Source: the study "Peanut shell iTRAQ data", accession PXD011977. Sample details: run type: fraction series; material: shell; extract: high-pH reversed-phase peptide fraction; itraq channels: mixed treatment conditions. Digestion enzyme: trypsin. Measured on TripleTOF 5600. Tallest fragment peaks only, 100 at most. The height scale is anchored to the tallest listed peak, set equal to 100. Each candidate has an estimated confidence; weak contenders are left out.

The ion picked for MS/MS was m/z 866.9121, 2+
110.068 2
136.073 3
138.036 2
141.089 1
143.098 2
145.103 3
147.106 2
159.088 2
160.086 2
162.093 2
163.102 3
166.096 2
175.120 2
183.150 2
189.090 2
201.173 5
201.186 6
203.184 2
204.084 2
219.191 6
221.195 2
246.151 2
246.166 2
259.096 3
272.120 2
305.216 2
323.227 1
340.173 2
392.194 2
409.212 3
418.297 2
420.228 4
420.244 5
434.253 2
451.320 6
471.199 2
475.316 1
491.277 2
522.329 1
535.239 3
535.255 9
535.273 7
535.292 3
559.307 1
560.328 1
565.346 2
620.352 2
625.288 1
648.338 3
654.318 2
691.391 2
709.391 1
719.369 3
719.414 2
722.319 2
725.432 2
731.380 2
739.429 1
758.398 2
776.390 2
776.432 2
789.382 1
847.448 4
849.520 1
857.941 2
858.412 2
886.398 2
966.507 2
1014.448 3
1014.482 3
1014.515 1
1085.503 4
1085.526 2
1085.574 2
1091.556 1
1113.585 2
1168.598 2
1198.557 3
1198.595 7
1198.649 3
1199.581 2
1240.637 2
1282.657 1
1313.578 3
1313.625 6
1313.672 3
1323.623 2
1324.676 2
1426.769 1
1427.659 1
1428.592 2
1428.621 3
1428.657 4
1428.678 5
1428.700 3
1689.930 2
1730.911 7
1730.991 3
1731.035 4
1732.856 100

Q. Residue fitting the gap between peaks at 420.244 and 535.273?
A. Peak-to-peak difference 115.029; matches aspartate (D), residue mass 115.027.

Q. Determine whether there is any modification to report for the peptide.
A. Yes, the peptide has an iTRAQ 8-plex tag on the N-terminus.

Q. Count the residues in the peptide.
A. The peptide has 13 residues.

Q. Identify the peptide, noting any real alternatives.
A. [+304.2054]-DDLAGAFNSEFSR
How sure: confident, 99%
Not ruled out: none found

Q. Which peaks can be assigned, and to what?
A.
y1	175.120
tag ion	305.216
y3-NH3	392.194
y3	409.212
b1	420.244
b2	535.273
a3	620.352
y5	625.288
b3	648.338
y6-NH3	722.319
b5-H2O	758.398
b6	847.448
parent-NH3++	858.412
y7	886.398
y9	1014.448
y10	1085.503
y11	1198.595
y12	1313.625
parent	1732.856

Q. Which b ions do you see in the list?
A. b1, b2, b3 and b6.